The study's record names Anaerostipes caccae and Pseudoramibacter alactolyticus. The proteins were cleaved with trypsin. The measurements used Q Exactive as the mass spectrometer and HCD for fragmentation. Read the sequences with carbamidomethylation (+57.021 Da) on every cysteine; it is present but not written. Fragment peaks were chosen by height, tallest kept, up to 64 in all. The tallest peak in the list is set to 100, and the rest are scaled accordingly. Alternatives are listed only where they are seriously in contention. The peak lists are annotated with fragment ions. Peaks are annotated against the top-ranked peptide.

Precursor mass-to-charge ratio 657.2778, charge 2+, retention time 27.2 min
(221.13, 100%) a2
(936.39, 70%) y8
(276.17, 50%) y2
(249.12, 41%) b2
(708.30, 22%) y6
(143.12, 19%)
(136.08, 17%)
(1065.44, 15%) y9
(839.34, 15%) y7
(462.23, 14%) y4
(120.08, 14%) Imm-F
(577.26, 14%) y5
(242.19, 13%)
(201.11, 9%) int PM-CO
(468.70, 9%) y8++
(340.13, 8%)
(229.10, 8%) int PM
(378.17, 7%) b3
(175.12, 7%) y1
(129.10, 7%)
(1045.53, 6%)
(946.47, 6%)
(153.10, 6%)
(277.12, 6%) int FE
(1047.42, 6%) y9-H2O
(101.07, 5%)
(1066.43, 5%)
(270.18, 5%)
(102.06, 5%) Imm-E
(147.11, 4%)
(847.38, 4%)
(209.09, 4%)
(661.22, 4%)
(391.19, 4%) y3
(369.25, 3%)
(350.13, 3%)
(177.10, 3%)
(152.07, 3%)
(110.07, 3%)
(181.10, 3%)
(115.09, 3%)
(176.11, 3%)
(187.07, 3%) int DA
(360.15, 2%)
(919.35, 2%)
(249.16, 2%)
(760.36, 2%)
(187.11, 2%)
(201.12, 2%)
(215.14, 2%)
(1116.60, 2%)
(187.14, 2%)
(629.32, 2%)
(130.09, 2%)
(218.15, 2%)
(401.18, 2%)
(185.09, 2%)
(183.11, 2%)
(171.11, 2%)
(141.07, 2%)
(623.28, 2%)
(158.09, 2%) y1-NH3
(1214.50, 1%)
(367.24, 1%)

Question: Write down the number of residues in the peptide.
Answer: The peptide is 11 residues long.

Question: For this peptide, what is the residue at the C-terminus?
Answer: Residue: arginine (R).

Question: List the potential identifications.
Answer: TFEPMMDADTR (0.99)

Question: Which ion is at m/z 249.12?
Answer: The annotation at m/z 249.12 is b2, which stands for the first 2 residues (TF), charge 1+.

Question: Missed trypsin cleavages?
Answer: No.

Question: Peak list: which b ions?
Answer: b2 and b3.

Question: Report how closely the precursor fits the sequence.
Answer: The calculated value is m/z 657.2787, and the resulting error is -1.3 ppm.